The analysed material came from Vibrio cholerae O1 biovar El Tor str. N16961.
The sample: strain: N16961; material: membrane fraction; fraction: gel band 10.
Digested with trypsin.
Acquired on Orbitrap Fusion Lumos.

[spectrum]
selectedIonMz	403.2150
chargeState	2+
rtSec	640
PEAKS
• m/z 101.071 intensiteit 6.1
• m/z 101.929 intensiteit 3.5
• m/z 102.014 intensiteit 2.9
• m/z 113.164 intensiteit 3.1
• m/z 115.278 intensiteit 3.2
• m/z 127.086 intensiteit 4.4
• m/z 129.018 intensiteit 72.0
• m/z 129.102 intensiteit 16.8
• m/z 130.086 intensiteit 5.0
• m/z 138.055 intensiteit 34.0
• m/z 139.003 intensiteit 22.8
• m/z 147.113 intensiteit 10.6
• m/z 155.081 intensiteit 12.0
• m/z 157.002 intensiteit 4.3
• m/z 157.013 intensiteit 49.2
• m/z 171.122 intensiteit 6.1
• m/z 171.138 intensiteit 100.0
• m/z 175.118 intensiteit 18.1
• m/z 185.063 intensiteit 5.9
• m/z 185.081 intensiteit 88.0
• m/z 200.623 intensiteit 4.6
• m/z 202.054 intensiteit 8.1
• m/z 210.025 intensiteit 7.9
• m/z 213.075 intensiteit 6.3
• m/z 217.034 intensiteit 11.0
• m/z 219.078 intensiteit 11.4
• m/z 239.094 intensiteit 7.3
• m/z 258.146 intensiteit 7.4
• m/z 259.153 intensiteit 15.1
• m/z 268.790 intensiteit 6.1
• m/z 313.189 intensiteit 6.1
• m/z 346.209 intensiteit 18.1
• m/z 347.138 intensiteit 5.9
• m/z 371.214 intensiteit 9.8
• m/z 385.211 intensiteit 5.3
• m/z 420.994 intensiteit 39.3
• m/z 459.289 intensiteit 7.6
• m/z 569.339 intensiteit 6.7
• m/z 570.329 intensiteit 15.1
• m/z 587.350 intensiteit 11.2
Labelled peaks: {"346.209": "y3+", "129.102": "y1-H2O+", "570.329": "y5-NH3+", "155.081": "b2-CH4SO+", "219.078": "b2+", "587.350": "y5+", "147.113": "y1+", "371.214": "precursor-CH4SO++", "459.289": "y4+", "258.146": "y2-NH3+", "101.071": "immonium Q", "347.138": "b3+", "130.086": "y1-NH3+"}
Peptide call: AM[Oxidation]QLAQK
ID confidence: fairly confident
Formula: C33H60N10O11S
Theoretical neutral mass: 804.4164 Da
Mass error: -1.1 ppm
Cleavages seen: 4 of 6
From protein: UspA domain-containing protein (VC_1433, Q9KS28)
Position in protein: 24-30
Precursor neutral mass: 804.415 Da
Order taken from the database: A1-M2, A5-Q6